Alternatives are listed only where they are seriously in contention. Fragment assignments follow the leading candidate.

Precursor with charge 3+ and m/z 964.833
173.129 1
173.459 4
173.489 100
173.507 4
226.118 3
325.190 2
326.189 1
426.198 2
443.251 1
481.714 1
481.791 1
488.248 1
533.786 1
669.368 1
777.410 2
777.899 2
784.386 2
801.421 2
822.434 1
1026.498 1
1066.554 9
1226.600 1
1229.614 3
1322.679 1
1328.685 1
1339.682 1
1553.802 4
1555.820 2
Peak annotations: 822.43 (y7), 1066.55 (y9), 533.79 (y9(2+)), 1229.61 (y10), 1328.69 (y11), 1553.80 (y13), 777.41 (y13(2+)), 443.25 (b4), 801.42 (b7), 1226.60 (b11), 1339.68 (b12), 669.37 (b6-H2O), 784.39 (b7-NH3), 1322.68 (b12-NH3), 173.13 (a2), 426.20 (internal PEAQ), 488.25 (internal PQVY)
Candidate sequences:
1) TVLELMNPEAQLPQVYPFAAELYQK | highly likely
Mods: none
Formula: C134H206N30O39S
Theoretical neutral mass: 2891.4779 Da
Backbone bonds with an ion: 8 of 24
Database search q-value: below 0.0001
Precursor neutral mass: 2891.477 Da

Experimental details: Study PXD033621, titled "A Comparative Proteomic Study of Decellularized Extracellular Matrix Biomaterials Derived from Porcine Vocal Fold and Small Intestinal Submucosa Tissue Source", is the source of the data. Species: Sus scrofa. The sample: material: vocal fold; treatment: native (not decellularized). The peptides result from digestion with trypsin. Instrument: Orbitrap Fusion.